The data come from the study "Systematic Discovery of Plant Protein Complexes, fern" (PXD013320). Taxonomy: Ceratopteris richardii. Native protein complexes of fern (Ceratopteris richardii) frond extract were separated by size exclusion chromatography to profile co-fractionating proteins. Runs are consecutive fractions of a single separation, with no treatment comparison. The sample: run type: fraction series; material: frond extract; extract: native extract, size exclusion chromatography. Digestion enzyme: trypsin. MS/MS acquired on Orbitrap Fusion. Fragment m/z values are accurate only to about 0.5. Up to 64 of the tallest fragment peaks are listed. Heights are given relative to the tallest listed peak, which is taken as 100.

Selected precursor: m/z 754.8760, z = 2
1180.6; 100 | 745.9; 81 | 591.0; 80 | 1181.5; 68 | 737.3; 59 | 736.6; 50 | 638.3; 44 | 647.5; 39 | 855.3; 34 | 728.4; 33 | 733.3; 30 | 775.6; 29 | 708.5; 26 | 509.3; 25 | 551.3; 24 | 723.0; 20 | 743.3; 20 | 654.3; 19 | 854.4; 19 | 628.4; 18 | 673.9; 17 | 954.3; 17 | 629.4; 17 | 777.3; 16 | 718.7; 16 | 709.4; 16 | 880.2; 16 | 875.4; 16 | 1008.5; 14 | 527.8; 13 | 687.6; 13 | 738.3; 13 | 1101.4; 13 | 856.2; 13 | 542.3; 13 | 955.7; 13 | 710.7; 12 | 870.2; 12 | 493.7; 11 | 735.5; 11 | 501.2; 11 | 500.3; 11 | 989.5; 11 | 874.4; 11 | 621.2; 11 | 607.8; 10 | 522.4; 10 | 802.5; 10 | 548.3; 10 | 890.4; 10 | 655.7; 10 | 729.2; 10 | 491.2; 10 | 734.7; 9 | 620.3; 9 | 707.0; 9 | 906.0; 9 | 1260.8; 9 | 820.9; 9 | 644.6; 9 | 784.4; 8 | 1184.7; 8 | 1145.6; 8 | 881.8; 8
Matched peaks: 621.2 y5, 855.3 y7, 954.3 y8, 542.3 y9^2, 1180.6 y10, 591.0 y10^2, 647.5 y11^2, 654.3 b7, 745.9 parent-H2O^2, 856.2 y7 iso1, 1181.5 y10 iso1
Hits:
- GGTLPEVFSELM[+15.9949]GR [98%]
Modifications: oxidation on M12
Molecular formula: C65H105N17O22S
Backbone bonds with an ion: 6 of 13
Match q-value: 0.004
Precursor neutral mass: 1507.737 Da
Order not fixed by the main ion series: G1-T3, F8-S9, E10-R14